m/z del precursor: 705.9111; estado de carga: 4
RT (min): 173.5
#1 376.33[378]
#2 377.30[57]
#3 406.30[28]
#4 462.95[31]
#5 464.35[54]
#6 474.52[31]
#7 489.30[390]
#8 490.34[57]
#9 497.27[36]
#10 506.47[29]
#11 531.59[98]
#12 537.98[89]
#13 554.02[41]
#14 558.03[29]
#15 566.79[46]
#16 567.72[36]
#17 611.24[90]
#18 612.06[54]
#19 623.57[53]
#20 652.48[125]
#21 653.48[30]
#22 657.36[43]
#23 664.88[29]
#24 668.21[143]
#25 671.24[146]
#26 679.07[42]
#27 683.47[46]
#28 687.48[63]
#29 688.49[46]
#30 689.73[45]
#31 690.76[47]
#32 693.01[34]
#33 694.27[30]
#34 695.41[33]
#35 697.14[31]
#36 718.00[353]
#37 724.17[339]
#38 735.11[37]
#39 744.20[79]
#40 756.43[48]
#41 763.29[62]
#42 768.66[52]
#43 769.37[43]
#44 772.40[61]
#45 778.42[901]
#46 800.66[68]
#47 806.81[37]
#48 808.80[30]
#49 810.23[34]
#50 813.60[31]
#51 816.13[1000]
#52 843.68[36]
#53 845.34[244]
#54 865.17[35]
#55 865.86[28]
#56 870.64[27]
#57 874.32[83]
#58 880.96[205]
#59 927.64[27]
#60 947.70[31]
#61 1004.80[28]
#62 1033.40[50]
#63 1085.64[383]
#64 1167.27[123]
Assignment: [TMT6plex]-LAATAVGGGFFLLQLANHTGYIK[TMT6plex] [99%]
PTMs: a TMT 6/10/11-plex tag on the N-terminus and a TMT 6/10/11-plex tag on K23; Elemental formula: C127[13C]8H212N30[15N]2O33; Calculated mass: 2819.6104 Da; Explained intensity: 33%; Bond coverage: 13 of 22; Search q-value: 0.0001; Organism: Homo sapiens
Peak identities:
| m/z | ion |
|---|---|
| 376.33 | y1+ |
| 489.30 | y2+ |
| 652.48 | y3+ |
| 531.59 | y7++ |
| 744.20 | y11++ |
| 800.66 | y12++ |
| 874.32 | y13++ |
| 1004.80 | y16++ |
| 657.36 | b5+ |
| 756.43 | b6+ |
| 813.60 | b7+ |
| 870.64 | b8+ |
| 927.64 | b9+ |
| 537.98 | b10++ |
| 611.24 | b11++ |
| 668.21 | b12++ |
| 845.34 | b15++ |
| 880.96 | b16++ |
| 377.30 | y1+ M+1 |
| 490.34 | y2+ M+1 |
| 653.48 | y3+ M+1 |

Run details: The sample under study is from Homo sapiens. Recorded for this sample: material: cells; health: high grade serous ovarian cancer; extract: acetyl-lysine peptide enrichment (acetylome); multiplexed conditions: cell line pairs (platinum-sensitive and resistant), carboplatin 8 h, 24 h or vehicle, plus bridge channel. Enzyme: trypsin. Peptides were fragmented with CID and the spectra were recorded on Orbitrap Fusion. MS2 resolution: low (0.5 m/z tolerance).